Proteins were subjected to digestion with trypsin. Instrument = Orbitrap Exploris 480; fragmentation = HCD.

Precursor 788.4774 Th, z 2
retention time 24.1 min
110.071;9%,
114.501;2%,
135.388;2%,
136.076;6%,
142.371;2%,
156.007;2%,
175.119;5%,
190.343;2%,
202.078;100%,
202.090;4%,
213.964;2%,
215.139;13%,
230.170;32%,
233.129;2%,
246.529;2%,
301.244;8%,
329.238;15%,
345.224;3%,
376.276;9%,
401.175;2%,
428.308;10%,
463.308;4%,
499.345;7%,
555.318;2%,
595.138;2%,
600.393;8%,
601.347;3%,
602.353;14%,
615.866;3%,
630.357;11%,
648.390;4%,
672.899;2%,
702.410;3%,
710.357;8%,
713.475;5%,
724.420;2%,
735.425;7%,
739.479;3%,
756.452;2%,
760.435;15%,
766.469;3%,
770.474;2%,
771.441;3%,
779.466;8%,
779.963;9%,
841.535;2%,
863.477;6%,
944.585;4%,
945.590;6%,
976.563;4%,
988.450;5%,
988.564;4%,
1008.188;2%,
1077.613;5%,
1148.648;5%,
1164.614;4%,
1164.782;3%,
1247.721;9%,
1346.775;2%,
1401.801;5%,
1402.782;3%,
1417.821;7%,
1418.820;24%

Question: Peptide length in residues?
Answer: A total of 11 residues.

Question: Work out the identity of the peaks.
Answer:
* 230.170 = tag ion
* 301.244 = a1
* 329.238 = b1
* 376.276 = y1
* 401.175 = internal QSGQ
* 428.308 = b2
* 463.308 = y2
* 499.345 = b3
* 600.393 = b4
* 648.390 = y4
* 713.475 = b5
* 735.425 = y5
* 779.466 = prec-H2O²⁺
* 779.963 = prec-NH3²⁺
* 841.535 = b6
* 863.477 = y6
* 976.563 = y7
* 1077.613 = y8
* 1148.648 = y9
* 1247.721 = y10

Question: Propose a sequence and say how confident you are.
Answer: [TMT6plex]-VVATLQSGQSK[TMT6plex]
Posterior probability: 0.99

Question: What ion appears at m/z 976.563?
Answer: That peak, m/z 976.563, is y7: the last 7 residues (LQSGQSK), charge 1+.

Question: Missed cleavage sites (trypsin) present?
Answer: Count: 0.

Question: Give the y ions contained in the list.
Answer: y1, y2, y4, y5, y6, y7, y8, y9 and y10.